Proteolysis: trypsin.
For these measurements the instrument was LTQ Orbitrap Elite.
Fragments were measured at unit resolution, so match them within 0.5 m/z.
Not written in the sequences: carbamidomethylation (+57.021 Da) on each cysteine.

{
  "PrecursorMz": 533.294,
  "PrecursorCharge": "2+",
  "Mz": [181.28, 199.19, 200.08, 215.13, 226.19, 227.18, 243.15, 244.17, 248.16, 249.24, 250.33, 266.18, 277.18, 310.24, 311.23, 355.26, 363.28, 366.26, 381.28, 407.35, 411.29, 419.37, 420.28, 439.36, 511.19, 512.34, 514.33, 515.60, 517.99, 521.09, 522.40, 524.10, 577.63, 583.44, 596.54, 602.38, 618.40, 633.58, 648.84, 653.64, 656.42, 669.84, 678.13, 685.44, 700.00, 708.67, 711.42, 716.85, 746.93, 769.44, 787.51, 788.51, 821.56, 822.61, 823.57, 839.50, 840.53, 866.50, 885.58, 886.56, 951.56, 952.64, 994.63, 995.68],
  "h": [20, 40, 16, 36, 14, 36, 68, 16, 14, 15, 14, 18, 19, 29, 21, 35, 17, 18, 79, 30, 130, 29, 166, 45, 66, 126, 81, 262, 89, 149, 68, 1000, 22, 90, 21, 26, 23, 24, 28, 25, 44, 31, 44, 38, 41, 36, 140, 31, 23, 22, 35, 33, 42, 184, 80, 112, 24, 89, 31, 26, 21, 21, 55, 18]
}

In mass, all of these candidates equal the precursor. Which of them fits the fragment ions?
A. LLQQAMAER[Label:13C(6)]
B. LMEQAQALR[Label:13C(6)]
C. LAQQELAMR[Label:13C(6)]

Answer: A, LLQQAMAER[Label:13C(6)].

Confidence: confident
Peak annotations: 181.28 y1 | 199.19 a2 | 227.18 b2 | 310.24 y2 | 355.26 b3 | 381.28 y3 | 411.29 y7-H2O++ | 420.28 y7++ | 512.34 y4 | 524.10 precursor-H2O++ | 583.44 y5 | 685.44 b6 | 711.42 y6 | 821.56 y7-H2O | 839.50 y7 | 840.53 y7 isotope | 885.58 b8 | 952.64 y8